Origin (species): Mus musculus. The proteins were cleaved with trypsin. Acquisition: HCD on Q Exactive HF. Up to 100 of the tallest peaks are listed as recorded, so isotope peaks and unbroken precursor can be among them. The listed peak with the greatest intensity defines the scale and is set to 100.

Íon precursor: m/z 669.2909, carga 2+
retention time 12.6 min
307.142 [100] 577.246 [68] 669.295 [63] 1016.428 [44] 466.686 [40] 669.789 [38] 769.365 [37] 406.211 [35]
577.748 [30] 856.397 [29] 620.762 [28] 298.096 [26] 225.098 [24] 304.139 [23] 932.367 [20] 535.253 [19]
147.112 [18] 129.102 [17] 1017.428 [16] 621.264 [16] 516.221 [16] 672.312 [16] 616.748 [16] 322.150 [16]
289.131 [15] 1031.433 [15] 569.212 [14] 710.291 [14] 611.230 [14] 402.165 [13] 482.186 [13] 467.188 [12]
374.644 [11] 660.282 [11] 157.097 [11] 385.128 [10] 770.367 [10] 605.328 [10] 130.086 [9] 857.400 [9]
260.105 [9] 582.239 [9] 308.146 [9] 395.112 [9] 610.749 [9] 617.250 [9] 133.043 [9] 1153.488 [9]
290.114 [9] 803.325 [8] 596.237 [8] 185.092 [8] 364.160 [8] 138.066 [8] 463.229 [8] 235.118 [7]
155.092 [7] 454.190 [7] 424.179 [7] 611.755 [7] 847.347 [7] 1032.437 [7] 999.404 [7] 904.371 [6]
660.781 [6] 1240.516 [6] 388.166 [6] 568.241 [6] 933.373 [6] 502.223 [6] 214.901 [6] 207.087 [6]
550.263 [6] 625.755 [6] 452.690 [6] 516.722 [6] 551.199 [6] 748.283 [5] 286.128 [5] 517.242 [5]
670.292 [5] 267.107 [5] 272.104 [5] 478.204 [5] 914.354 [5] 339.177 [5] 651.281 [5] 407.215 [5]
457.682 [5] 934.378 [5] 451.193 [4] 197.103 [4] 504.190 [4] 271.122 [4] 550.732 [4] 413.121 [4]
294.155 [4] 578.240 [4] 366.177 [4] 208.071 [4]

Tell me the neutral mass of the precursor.
1336.567 Da, found by subtracting 1.00728 from the m/z and multiplying the difference by 2.

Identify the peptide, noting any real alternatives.
PSHC[Carbamidomethyl]SPHEVC[Carbamidomethyl]K
Reliability: 0.99

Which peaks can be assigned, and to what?
129.102 (y1-H2O), 130.086 (y1-NH3), 133.043 (Imm-C(cam)), 147.112 (y1), 157.097 (a2), 185.092 (b2), 197.103 (SH-CO internal), 207.087 (SH-H2O internal), 225.098 (SH internal), 235.118 (PH internal), 260.105 (VC[Carbamidomethyl] internal), 267.107 (HE internal), 289.131 (y2-H2O), 290.114 (y2-NH3), 294.155 (a3), 298.096 (HC[Carbamidomethyl] internal), 304.139 (b3-H2O), 307.142 (y2), 308.146 (y2 isotope), 322.150 (b3), 364.160 (PHE internal), 366.177 (HEV internal), 385.128 (SHC[Carbamidomethyl] internal), 402.165 (b7++), 406.211 (y3), 407.215 (y3 isotope), 451.193 (SPHE internal), 457.682 (b8-H2O++), 463.229 (PHEV internal), 466.686 (b8++), 467.188 (b8++ isotope), 516.221 (b9++), 516.722 (b9++ isotope), 517.242 (y4-H2O), 535.253 (y4), 551.199 (b5-H2O), 568.241 (y9-H2O++), 569.212 (b5), 577.246 (y9++), 577.748 (y9++ isotope), 596.237 (b10++), 620.762 (y10++), 621.264 (y10++ isotope), 660.282 (parent-H2O++), 660.781 (parent-H2O++ isotope), 672.312 (y5), 769.365 (y6), 770.367 (y6 isotope), 803.325 (b7), 856.397 (y7), 857.400 (y7 isotope), 904.371 (a8), 914.354 (b8-H2O), 932.367 (b8), 933.373 (b8 isotope), 934.378 (b8 2nd isotope), 999.404 (y8-NH3), 1016.428 (y8), 1017.428 (y8 isotope), 1031.433 (b9), 1032.437 (b9 isotope), 1153.488 (y9), 1240.516 (y10)

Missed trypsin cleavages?
It has none.

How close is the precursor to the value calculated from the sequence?
Expected m/z 669.2899; deviation +1.5 ppm.